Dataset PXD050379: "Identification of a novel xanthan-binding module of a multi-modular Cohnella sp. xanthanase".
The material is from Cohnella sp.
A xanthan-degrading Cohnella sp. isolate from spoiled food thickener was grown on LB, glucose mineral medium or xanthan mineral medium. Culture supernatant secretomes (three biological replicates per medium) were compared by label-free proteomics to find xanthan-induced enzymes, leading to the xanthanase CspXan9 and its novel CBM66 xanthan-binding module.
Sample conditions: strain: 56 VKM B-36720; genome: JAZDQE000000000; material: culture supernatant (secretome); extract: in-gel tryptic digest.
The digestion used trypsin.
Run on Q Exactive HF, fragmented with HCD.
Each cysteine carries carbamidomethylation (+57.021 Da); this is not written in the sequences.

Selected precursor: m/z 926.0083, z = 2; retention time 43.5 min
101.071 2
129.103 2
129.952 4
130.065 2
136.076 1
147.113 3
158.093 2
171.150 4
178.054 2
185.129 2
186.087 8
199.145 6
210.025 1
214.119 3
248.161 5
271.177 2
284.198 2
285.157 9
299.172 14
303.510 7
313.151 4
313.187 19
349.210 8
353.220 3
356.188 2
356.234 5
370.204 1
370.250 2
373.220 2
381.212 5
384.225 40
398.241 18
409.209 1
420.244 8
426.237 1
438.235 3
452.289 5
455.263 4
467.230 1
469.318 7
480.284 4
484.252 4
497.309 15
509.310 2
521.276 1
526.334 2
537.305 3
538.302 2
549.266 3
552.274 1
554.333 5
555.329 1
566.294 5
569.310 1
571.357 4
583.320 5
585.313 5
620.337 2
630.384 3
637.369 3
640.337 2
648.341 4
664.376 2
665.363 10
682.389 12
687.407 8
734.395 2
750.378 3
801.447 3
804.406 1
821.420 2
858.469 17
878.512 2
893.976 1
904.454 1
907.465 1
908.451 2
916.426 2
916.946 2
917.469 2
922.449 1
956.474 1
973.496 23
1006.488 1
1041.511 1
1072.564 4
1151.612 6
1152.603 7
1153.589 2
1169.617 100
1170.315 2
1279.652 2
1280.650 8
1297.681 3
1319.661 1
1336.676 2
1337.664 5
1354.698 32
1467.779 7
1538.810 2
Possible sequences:
  VVNALGQPVDGNGPIATTK: 0.99
PTMs: none | Bond coverage: 16 of 18 | From protein: ATP synthase subunit alpha (atpA, A0ABT6TVB1) | Stretches of unproven order: P14-I15
Fragment matches: imm(Q) = 101.071 | y1-18 = 129.103 | y1 = 147.113 | internal NA-28 = 158.093 | a2 = 171.150 | internal AL = 185.129 | internal NA = 186.087 | b2 = 199.145 | internal VN = 214.119 | y2 = 248.161 | internal VNA = 285.157 | internal NAL = 299.172 | b3 = 313.187 | y3 = 349.210 | b4 = 384.225 | internal VNAL = 398.241 | y4 = 420.244 | a5 = 469.318 | b5-17 = 480.284 | b5 = 497.309 | a6 = 526.334 | b6-17 = 537.305 | b6 = 554.333 | y12^2+ = 585.313 | y6 = 630.384 | y13-18^2+ = 640.337 | b7-18 = 664.376 | b7-17 = 665.363 | b7 = 682.389 | y7 = 687.407 | y15^2+ = 734.395 | y8 = 801.447 | y9 = 858.469 | b9 = 878.512 | y10-17 = 956.474 | y10 = 973.496 | y11 = 1072.564 | y12-18 = 1151.612 | y12 = 1169.617 | y13-17 = 1280.650 | y13 = 1297.681 | y14-18 = 1336.676 | y14-17 = 1337.664 | y14 = 1354.698 | y15 = 1467.779 | y16 = 1538.810